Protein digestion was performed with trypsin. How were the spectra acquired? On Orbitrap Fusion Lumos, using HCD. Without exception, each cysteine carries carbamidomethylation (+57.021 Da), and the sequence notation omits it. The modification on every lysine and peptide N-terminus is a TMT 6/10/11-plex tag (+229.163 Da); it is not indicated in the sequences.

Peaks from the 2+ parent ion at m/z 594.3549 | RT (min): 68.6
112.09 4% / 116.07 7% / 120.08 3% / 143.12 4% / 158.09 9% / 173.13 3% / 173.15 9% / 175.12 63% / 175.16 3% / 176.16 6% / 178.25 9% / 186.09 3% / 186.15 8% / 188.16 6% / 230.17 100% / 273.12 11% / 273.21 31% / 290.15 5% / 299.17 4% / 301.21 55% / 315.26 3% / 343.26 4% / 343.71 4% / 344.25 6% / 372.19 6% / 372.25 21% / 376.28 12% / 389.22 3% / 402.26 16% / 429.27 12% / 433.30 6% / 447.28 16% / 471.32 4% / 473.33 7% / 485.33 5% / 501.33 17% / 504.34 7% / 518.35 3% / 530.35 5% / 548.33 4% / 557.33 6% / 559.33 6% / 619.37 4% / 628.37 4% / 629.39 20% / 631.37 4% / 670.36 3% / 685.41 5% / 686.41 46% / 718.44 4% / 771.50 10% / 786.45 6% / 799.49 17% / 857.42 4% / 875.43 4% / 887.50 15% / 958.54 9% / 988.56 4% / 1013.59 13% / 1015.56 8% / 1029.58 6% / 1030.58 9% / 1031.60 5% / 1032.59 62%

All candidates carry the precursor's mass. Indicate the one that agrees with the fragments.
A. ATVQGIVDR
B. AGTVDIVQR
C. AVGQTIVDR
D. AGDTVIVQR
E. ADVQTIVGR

Option A.

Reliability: 99%
Peak assignments:
imm. R-NH3: 112.09
y1-NH3: 158.09
y1: 175.12
int(QG): 186.09
cleaved tag: 230.17
y2-NH3: 273.12
a1: 273.21
y2: 290.15
int(QGI): 299.17
b1: 301.21
y3-NH3: 372.19
y3: 389.22
b2: 402.26
a3: 473.33
b3: 501.33
y5: 559.33
b4: 629.39
y6-NH3: 670.36
b5: 686.41
a6: 771.50
y7: 786.45
b6: 799.49
y8: 887.50
b8: 1013.59